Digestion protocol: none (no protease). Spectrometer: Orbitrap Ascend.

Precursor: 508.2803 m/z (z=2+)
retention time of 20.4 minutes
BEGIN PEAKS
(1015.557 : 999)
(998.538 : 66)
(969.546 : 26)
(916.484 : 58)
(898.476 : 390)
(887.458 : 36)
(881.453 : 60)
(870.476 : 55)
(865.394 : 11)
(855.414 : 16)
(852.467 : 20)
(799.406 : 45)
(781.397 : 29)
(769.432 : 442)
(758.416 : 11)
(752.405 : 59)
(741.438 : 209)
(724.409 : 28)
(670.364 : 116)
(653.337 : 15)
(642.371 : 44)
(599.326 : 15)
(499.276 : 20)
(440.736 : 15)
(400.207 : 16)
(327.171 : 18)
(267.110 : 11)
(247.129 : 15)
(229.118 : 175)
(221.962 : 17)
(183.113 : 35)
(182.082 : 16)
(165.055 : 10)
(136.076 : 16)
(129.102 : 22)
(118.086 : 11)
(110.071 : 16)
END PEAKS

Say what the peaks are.
y1: 118.086
y2: 247.129
y7: 758.416
y8: 887.458
b5: 599.326
b6: 670.364
b7: 769.432
b8: 898.476
y2-H2O: 229.118
b6-NH3: 653.337
b6-NH3²⁺: 327.171
b7-NH3: 752.405
b8-NH3: 881.453
b8-H2O²⁺: 440.736
a6: 642.371
a7: 741.438
a8: 870.476
parent-H2O²⁺: 499.276
parent: 1015.557

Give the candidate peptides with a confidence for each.
KERGQAVEV, probability 0.99

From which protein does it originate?
Mediator of RNA polymerase II transcription subunit 12 (MED12, Q93074), residues 429 to 437.

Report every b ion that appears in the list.
b5, b6, b7 and b8.

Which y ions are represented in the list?
y1, y2, y7 and y8.

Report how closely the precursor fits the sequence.
The m/z calculates to 508.2802, so the error is +0.2 ppm.